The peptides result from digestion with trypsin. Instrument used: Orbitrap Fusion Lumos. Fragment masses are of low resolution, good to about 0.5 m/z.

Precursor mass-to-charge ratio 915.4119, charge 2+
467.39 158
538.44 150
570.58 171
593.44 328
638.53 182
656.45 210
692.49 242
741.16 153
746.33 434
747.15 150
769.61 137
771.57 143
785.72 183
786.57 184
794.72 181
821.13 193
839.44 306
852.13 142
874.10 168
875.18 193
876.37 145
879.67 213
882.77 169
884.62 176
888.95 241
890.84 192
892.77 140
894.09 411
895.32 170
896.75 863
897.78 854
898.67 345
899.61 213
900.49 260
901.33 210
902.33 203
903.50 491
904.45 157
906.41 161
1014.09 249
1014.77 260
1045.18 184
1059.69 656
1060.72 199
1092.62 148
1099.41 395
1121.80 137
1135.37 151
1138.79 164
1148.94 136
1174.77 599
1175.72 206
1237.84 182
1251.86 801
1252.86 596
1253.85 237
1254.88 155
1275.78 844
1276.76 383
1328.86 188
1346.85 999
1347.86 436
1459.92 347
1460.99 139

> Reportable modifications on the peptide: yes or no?
No modification to report.

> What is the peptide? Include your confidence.
1) GNAQLATDYGFVDSDEK (99%)

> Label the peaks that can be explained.
467.39 b5-NH3 | 538.44 b6-NH3 | 593.44 y5 | 638.53 b7-H2O or y11 2+ | 656.45 b7 | 692.49 y6 | 771.57 b8 | 794.72 y14 2+ | 839.44 y7 | 896.75 y8 | 1059.69 y9 | 1060.72 y9 isotope | 1121.80 b11-NH3 | 1138.79 b11 | 1174.77 y10 | 1175.72 y10 isotope | 1237.84 b12 | 1275.78 y11 | 1276.76 y11 isotope | 1346.85 y12 | 1347.86 y12 isotope | 1459.92 y13 | 1460.99 y13 isotope

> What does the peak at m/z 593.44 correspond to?
m/z 593.44 is y5: the last 5 residues (DSDEK), charge 1+.

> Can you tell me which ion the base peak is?
m/z 1346.85 is y12: the last 12 residues (ATDYGFVDSDEK), charge 1+.

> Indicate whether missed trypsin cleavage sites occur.
There are none.

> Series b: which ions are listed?
b7, b8, b11 and b12.